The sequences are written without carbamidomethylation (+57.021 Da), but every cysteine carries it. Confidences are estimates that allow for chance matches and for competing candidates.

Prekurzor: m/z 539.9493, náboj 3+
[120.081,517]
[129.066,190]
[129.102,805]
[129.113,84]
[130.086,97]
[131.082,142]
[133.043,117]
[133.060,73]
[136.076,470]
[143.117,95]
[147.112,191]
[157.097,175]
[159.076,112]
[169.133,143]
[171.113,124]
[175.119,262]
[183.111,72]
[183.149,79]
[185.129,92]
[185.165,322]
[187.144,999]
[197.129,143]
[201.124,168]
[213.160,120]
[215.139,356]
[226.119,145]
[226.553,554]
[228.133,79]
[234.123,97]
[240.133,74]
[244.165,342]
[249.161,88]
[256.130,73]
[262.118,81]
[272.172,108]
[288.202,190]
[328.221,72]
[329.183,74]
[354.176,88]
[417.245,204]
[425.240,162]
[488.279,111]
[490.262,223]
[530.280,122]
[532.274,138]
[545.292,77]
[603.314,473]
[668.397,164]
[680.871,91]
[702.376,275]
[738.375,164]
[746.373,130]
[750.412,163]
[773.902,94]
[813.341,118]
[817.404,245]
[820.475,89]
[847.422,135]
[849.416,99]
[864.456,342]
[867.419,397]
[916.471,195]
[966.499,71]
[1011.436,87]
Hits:
- AGEAGRGFAVVADEIR | 99%
PTMs: none | Elemental formula: C69H112N22O23 | Monoisotopic mass: 1616.8271 Da | Neutral mass: 1616.826 Da | Order not shown by the fragments: A4-A9
Ions assigned:
ion	m/z
y1	175.119
y2	288.202
y3	417.245
y4	532.274
y5	603.314
y6	702.376
y13++	680.871
y15++	773.902
b2	129.066
b9	817.404
b10	916.471
y10-NH3++	530.280
imm. F	120.081
imm. R	129.113
Looks chimeric with: TLNFLSANAK (2+, m/z 539.80): y1 147.112, b2 215.139, b3 329.183, y5 490.262, y7 750.412, y8 864.456

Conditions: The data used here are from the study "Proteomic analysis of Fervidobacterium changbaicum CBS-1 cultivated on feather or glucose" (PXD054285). Organism: Fervidobacterium changbaicum. Experimental condition: strain: CBS-1; genome: CP026721. Proteolytic enzyme: trypsin. The spectra were recorded on Orbitrap Exploris 480.